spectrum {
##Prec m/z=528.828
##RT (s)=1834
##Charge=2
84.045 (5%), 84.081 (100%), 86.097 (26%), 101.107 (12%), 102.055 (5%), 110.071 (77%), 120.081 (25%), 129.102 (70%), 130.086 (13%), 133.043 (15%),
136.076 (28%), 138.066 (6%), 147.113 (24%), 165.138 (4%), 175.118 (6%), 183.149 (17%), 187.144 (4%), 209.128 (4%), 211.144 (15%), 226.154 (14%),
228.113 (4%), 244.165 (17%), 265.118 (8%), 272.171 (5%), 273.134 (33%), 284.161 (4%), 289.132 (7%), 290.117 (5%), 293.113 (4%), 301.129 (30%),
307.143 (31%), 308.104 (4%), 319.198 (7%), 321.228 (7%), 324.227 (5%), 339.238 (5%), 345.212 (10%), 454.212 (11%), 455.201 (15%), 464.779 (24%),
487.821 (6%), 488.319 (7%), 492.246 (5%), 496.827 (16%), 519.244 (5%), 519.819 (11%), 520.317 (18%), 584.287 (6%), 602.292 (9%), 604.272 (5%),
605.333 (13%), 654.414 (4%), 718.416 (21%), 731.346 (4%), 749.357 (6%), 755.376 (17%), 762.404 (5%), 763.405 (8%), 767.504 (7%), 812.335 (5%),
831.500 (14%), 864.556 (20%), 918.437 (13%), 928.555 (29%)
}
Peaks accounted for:
147.113	y1 +K
244.165	y2 +P
345.212	y3 +T
492.246	y4 +M[Oxidation]
605.333	y5 +L
718.416	y6 +I
831.500	y7 +L
928.555	y8 +P
464.779	y8++
226.154	b2 +KP
339.238	b3 +L
129.102	y1-H2O
130.086	y1-NH3
654.414	y6-CH4SO
767.504	y7-CH4SO
864.556	y8-CH4SO
209.128	b2-NH3
321.228	b3-H2O
101.107	a1
496.827	prec-CH4SO++
519.819	prec-H2O++
520.317	prec-NH3++
324.227	internal PLI
84.081	imm K-NH3
86.097	imm L/I
Likeliest peptide: KPLILM[Oxidation]TPK
Posterior probability: 99%
PTMs: oxidation on M6; Explained intensity: 51%; Neutral mass: 1055.641 Da; Order taken from the database: none
Apparently also in the isolation window: HYSTLFC[Carbamidomethyl]K (2+), giving b2 301.129, y2 307.143, y3 454.212, b5 602.292, b6 749.357, y6 755.376, y7 918.437

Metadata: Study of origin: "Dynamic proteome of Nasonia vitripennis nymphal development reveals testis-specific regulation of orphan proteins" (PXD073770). The origin of the sample is Nasonia vitripennis. enzyme=trypsin. Which instrument? Q Exactive HF.